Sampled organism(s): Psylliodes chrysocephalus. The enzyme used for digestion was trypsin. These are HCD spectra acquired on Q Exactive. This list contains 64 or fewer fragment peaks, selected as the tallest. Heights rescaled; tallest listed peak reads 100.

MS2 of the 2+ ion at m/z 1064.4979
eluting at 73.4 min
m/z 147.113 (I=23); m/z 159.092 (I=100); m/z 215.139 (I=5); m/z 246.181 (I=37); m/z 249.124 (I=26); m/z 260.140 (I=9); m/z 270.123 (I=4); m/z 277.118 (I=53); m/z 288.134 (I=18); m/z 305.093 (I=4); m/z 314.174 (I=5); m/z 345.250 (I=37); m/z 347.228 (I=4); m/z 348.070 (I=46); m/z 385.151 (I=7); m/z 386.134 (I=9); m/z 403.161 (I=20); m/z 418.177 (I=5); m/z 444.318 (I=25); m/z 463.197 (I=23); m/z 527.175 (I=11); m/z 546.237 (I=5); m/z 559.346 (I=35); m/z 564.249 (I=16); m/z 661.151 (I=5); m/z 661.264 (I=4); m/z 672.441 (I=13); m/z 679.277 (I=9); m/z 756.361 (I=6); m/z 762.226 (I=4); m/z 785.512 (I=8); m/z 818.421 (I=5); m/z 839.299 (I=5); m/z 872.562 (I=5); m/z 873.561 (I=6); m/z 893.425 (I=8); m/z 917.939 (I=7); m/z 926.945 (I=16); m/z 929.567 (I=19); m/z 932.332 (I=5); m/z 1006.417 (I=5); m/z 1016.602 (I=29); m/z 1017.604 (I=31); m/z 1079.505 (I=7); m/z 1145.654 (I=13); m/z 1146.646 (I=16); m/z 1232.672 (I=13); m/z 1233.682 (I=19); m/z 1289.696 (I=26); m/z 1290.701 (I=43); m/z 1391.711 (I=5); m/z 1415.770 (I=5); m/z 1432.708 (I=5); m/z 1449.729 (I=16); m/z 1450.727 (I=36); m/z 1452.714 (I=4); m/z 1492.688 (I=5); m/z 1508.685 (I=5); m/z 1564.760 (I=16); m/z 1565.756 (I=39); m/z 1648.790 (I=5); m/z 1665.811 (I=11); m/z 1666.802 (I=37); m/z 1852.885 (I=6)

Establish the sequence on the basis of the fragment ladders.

Neutral mass 2126.981 Da (precursor m/z 1064.4979, 2+).

y ions read from the C-terminal end; the starting point is water plus a proton (19.018):
y1 147.113: +128.095 = K
y2 246.181: +99.068 = V
y3 345.250: +99.069 = V
y4 444.318: +99.068 = V
y5 559.346: +115.028 = D
y7 785.512: +226.166 = a mass that would fit L/I + L/I
y9 929.567: +144.055 = a gap consistent with G + S
y10 1016.602: +87.035 = S
y11 1145.654: +129.052 = E
y12 1232.672: +87.018 = S
y13 1289.696: +57.024 = G
y14 1449.729: +160.033 = C(+57.02)
y15 1564.760: +115.031 = D
y16 1665.811: +101.051 = T
Subtracting the last y ion from MH+: 462.18 = a gap of unknown composition

The b-ion series, read from the N-terminus, with a start of 1.007 (one proton):
b2 277.118: +276.111 = a gap consistent with E + F
b3 463.197: +186.079 = W
b4 564.249: +101.052 = T
b5 679.277: +115.028 = D
b6 839.299: +160.022 = C(+57.02)

From these steps alone: <276.111>WTDC[Carbamidomethyl]GSES<144.055><226.166>DVVVK.

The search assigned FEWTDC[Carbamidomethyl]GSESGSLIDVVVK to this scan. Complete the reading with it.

FE weighs 276.111, for the gap of 276.111.
GS weighs 144.053, for the gap of 144.055.
LI weighs 226.168, for the gap of 226.166.
Total: 2126.983 Da calculated, 2126.981 Da from the precursor.

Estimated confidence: near certain, 99%
What each peak is:
- 147.113: y1
- 246.181: y2
- 345.250: y3
- 444.318: y4
- 559.346: y5
- 785.512: y7
- 929.567: y9
- 1016.602: y10
- 1145.654: y11
- 1232.672: y12
- 1289.696: y13
- 1449.729: y14
- 1564.760: y15
- 1665.811: y16
- 277.118: b2
- 463.197: b3
- 564.249: b4
- 679.277: b5
- 839.299: b6
- 1432.708: y14-NH3
- 1648.790: y16-NH3
- 917.939: y17-NH3^2
- 546.237: b4-H2O
- 661.264: b5-H2O
- 249.124: a2
- 260.140: internal WT-CO
- 270.123: internal WT-H2O
- 288.134: internal WT
- 305.093: internal C[Carbamidomethyl]GS
- 314.174: internal DVV
- 385.151: internal WTD-H2O
- 403.161: internal WTD
- 159.092: imm W
- 1017.604: y10 13C
- 1233.682: y12 13C